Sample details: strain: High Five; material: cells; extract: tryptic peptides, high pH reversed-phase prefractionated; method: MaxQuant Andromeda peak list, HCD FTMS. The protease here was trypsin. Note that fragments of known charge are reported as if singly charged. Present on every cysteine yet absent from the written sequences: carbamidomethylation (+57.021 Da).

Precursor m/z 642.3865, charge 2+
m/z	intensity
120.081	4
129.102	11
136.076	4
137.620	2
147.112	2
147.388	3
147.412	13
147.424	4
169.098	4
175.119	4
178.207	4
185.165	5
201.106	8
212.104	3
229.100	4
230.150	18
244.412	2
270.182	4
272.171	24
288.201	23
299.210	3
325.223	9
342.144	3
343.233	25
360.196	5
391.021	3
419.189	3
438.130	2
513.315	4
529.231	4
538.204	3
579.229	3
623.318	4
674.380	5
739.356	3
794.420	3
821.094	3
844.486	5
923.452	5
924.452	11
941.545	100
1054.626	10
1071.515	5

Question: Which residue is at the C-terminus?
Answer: The residue is arginine (R).

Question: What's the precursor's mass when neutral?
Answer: Using (m/z − 1.00728) × 2, the mass is 1282.758 Da.

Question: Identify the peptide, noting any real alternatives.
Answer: TKLPAVISADLR - very strong, 99%

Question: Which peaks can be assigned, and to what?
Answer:
y9: 941.545
b3: 343.233
y2: 288.201
b2: 230.150
y10: 1054.626
b3-18: 325.223
y6: 674.380
y8: 844.486
y1: 175.119
PA internal: 169.098

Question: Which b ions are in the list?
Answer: b2 and b3.